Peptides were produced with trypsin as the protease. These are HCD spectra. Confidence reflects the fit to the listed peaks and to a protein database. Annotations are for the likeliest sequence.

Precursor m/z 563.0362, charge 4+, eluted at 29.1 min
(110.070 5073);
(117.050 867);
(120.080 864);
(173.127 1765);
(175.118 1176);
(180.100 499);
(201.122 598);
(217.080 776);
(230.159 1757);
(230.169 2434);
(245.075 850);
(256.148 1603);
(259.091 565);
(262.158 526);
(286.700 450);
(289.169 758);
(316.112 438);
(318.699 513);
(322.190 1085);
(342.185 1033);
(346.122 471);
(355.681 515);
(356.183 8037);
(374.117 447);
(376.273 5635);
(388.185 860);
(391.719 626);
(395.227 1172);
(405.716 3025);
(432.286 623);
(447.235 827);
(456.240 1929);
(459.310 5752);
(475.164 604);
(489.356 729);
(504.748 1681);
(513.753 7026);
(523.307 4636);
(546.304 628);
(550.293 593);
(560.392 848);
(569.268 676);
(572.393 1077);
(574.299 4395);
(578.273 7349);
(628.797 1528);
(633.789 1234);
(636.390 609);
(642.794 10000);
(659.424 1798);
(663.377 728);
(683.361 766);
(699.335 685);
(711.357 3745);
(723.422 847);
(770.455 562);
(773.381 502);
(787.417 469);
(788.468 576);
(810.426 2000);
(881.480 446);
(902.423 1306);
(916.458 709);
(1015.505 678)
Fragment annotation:
y1 376.273
y2 523.307
y2++ 262.158
y3 636.390
y3++ 318.699
y4 723.422
b4 574.299
b5 711.357
b5++ 356.183
b6 810.426
b6++ 405.716
b7++ 456.240
b8++ 513.753
b9++ 578.273
b10++ 642.794
b11++ 699.335
y2-CH4SO 459.310
y2-CH4SO++ 230.159
y3-CH4SO 572.393
y3-CH4SO++ 286.700
y4-CH4SO 659.424
y5-CH4SO 788.468
b7-H2O++ 447.235
b8-H2O++ 504.748
b9-H2O++ 569.268
b10-H2O++ 633.789
a4 546.304
a5 683.361
internal-VT-CO 173.127
internal-VT 201.122
internal-TD 217.080
internal-DE 245.075
internal-EE 259.091
internal-TDE 346.122
internal-DEE 374.117
internal-TDEE 475.164
immonium H 110.070
intact tag 230.169
Candidate: [TMT6plex]-ASGEHVTDEEIESLM[Oxidation]K[TMT6plex]
Chance of being right: 99%
PTMs: a TMT 6/10/11-plex tag on the N-terminus, oxidation on M15 and a TMT 6/10/11-plex tag on K16; Share of listed intensity explained: 81%; Bond coverage: 12 of 15; Observed mass: 2248.116 Da